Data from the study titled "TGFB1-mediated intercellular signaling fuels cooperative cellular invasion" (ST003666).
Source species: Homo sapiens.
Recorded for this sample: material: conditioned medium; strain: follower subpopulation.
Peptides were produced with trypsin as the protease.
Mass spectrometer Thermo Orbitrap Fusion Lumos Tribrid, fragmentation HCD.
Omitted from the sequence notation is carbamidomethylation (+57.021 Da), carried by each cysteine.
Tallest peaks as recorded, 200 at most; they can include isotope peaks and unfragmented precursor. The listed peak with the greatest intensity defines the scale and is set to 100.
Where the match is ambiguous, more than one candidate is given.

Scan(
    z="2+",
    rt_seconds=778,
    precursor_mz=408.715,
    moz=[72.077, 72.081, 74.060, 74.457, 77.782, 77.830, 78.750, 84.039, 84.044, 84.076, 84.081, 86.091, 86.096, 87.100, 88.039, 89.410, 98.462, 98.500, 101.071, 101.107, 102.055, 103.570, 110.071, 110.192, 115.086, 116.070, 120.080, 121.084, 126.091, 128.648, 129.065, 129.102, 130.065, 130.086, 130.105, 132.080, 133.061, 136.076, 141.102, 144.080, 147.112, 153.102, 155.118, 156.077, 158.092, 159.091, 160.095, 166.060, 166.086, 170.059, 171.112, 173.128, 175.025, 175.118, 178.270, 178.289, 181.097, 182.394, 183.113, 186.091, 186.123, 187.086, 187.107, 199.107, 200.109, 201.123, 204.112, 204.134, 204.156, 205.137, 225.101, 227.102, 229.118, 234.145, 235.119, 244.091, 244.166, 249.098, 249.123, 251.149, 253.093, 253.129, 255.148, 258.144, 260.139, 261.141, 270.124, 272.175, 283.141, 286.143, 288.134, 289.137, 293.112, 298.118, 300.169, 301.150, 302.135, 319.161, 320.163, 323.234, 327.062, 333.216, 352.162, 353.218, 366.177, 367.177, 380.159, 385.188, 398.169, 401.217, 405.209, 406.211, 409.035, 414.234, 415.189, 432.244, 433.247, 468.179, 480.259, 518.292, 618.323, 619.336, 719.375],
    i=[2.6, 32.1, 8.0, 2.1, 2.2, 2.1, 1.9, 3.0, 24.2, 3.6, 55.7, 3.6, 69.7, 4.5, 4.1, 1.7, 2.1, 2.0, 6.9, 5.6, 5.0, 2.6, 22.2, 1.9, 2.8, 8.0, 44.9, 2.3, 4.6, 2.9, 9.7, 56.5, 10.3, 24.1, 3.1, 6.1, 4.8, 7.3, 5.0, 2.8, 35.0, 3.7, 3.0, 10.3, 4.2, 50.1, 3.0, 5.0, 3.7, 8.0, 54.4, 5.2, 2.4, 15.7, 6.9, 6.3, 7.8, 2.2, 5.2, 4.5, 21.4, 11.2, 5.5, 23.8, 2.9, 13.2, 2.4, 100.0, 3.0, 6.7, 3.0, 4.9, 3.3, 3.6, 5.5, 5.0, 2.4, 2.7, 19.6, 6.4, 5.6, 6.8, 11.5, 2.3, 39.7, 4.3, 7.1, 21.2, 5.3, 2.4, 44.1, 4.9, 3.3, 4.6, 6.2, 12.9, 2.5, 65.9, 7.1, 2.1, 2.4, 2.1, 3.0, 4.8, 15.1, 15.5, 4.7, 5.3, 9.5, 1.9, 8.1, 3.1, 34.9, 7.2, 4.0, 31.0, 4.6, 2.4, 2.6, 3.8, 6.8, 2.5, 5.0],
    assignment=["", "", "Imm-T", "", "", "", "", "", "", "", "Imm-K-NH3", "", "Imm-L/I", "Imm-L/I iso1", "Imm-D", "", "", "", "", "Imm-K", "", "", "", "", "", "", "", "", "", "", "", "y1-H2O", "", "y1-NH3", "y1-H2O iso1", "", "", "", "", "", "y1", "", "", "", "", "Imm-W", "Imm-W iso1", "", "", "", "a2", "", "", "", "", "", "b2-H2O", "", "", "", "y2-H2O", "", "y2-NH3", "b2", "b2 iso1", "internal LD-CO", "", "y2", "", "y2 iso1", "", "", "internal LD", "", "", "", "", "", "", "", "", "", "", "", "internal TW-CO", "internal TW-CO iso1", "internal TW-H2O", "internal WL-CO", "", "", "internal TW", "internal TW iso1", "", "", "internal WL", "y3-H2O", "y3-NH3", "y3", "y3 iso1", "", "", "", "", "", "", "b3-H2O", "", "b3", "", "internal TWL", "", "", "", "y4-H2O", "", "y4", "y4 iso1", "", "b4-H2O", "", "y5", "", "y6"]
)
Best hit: PTWLDGK (prob. 0.99)
Formula: C38H57N9O11 | Monoisotopic mass: 815.4178 Da | Intensity explained: 62% | Species: Homo sapiens | Measured neutral mass: 815.415 Da | Stretches of unproven order: none